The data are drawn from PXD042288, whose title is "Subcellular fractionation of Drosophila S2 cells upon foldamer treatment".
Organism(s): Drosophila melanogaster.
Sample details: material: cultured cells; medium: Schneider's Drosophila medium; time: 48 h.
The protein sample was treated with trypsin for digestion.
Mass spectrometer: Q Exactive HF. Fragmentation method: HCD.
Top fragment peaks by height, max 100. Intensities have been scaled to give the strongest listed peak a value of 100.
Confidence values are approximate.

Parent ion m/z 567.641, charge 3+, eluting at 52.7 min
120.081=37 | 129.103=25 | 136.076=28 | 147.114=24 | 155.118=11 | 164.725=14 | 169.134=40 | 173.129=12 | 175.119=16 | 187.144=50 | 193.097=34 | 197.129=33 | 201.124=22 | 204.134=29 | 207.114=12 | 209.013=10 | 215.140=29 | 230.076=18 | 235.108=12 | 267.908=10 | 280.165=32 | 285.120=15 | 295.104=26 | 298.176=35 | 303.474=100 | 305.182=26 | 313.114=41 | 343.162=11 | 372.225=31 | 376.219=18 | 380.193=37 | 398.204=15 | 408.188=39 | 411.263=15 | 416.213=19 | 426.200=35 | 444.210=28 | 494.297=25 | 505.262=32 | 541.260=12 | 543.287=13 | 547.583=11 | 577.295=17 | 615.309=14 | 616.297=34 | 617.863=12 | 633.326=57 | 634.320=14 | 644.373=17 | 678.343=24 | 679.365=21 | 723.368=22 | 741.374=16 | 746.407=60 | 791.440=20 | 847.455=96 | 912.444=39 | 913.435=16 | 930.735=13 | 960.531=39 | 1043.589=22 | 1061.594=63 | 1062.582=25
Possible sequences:
1) EGGSIPVTLTLQEATGK	secure, 99%
Molecular formula: C73H125N19O27; Theoretical neutral mass: 1699.8992 Da; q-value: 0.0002; Precursor neutral mass: 1699.901 Da; Stretches of unproven order: E1-I5
Ion assignments: 847.455 -> y8 | 1061.594 -> y10 | 746.407 -> y7 | 633.326 -> y6 | 313.114 -> b4-H2O | 960.531 -> y9 | 298.176 -> int(SIP) | 426.200 -> b5-H2O | 616.297 -> y6-NH3 | 280.165 -> int(SIP-H2O) | 505.262 -> y5 | 204.134 -> y2 | 444.210 -> b5 | 305.182 -> y3 | 129.103 -> y1-H2O | 147.114 -> y1 | 723.368 -> b8-H2O | 1043.589 -> y10-H2O | 416.213 -> a5 | 376.219 -> y4 | 741.374 -> b8 | 411.263 -> int(IPVT) | 615.309 -> y6-H2O | 541.260 -> b6